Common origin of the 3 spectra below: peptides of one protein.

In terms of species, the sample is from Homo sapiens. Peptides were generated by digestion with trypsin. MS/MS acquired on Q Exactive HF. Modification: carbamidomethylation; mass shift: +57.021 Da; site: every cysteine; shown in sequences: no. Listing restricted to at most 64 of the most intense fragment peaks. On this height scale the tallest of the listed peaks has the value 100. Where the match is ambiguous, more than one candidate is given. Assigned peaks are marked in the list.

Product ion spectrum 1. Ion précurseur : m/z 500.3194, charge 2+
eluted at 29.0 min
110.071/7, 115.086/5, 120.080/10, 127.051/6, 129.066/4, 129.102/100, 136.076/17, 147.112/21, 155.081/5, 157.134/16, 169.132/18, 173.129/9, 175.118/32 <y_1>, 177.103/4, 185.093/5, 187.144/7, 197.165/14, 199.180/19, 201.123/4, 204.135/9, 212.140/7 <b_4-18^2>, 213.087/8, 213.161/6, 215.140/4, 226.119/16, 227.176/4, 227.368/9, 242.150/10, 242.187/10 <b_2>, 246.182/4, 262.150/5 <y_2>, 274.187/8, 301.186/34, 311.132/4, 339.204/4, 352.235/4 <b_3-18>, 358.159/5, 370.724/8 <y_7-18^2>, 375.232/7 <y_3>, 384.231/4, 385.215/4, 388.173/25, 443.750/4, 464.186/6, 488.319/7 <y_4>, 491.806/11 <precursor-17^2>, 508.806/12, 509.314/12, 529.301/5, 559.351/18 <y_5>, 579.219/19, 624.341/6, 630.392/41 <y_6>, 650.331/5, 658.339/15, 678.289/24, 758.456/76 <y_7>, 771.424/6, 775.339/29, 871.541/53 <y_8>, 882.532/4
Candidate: KLQAALISR
How sure: secure, 99%
Next best: nothing close

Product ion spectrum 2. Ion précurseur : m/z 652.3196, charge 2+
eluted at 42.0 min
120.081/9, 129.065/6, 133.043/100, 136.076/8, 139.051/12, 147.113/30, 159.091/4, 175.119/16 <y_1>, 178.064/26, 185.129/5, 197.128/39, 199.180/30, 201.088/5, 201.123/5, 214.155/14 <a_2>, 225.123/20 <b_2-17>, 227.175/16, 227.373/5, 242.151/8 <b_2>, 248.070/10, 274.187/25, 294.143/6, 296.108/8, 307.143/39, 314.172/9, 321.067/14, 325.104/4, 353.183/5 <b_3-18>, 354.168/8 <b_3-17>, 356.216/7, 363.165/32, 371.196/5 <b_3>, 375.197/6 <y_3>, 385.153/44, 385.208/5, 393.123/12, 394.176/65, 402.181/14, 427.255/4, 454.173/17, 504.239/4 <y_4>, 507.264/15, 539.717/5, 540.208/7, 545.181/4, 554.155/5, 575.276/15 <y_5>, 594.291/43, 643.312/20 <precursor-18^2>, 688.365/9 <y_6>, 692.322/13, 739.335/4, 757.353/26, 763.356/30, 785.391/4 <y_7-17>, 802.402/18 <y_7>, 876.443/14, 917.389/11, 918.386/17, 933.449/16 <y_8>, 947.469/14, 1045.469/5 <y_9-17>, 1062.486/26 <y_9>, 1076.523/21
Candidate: QLEMNLAEAER
How sure: secure, 99%
Next best: nothing close
Probable co-eluting peptide: ILEALASSEDVR, 2+, precursor 651.85. Ions: 227.175 (b_2), 274.187 (y_2), 356.216 (b_3), 427.255 (b_4), 692.322 (y_6), 763.356 (y_7), 876.443 (y_8), 1076.523 (y_10)

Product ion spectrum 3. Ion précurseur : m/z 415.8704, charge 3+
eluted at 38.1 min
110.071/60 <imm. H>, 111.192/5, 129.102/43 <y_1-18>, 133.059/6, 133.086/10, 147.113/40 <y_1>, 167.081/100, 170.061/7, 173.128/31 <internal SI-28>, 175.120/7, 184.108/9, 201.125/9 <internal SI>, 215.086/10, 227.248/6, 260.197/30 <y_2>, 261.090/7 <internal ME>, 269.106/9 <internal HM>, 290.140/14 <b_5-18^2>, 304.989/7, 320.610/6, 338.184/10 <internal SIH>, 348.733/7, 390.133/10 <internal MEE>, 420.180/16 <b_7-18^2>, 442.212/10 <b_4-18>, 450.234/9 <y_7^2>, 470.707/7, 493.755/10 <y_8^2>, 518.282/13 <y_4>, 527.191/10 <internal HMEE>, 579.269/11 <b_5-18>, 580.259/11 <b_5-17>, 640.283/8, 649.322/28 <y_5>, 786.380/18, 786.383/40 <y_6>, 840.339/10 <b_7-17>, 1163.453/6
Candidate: QMSIHMEELK
How sure: secure, 99%
Next best: nothing close

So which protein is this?
Golgin subfamily B member 1 (GOLGB1, Q14789).